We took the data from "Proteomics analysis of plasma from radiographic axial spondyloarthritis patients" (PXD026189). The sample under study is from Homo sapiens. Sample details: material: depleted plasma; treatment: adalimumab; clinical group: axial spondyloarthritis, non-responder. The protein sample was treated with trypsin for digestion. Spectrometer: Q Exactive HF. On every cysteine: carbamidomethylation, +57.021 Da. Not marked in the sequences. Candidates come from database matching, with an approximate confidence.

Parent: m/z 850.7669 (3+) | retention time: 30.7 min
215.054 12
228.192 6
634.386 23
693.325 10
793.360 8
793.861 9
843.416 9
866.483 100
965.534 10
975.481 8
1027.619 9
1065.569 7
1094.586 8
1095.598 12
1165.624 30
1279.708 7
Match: KPVDEYKDCHLAQ(+0.98)VPSHTVVAR
Assignment confidence: 60%
Not ruled out: none found
Precursor neutral mass: 2549.279 Da
Annotated peaks: b11++ at 693.325, b13++ at 793.360, b13++ 13C at 793.861, b7-NH3+ at 843.416, y8+ at 866.483, y9+ at 965.534, b8+ at 975.481, y10+ at 1094.586, y11+ at 1165.624